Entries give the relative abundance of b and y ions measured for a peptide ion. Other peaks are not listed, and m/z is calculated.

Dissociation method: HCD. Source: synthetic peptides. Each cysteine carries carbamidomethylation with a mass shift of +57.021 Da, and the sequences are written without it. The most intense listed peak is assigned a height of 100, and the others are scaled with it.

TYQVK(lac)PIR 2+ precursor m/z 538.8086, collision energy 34
175.119	34	y1
265.118	17	b2
288.203	3	y2
293.190	2	y4^2
342.724	1	y5^2
385.256	53	y3
393.177	13	b3
492.245	4	b4
585.372	48	y4
684.440	72	y5
812.499	100	y6
975.562	3	y7

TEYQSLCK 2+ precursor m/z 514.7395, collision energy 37
147.113	14	y1
231.098	61	b2
307.143	100	y2
394.161	2	b3
420.228	19	y3
507.260	65	y4
635.318	13	y5
798.381	55	y6
927.424	5	y7

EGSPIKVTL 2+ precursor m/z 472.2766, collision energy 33
132.102	61	y1
187.071	24	b2
233.150	53	y2
274.103	8	b3
332.218	3	y3
335.729	100	y6^2
379.245	4	y7^2
460.313	45	y4
484.240	4	b5
573.397	23	y5
612.335	2	b6
670.450	38	y6
711.404	10	b7
757.482	3	y7
812.451	8	b8
814.503	2	y8

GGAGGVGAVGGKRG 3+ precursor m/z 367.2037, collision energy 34
115.050	18	b2
186.087	13	b3
237.643	5	y5^2
243.109	5	b4
287.177	12	y6^2
322.696	9	y7^2
351.206	46	y8^2
400.741	9	y9^2
417.257	13	y4
429.251	9	y10^2
457.762	28	y11^2
474.278	100	y5
573.347	55	y6
644.384	19	y7
701.405	82	y8
800.474	4	y9

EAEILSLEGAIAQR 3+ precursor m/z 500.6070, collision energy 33
175.119	31	y1
201.087	11	b2
244.153	6	y4^2
303.178	17	y2
330.130	24	b3
374.215	89	y3
443.214	8	b4
487.299	57	y4
556.298	5	b5
558.336	20	y5
615.357	100	y6
643.330	5	b6
744.400	49	y7
756.414	3	b7
857.484	4	y8
944.516	5	y9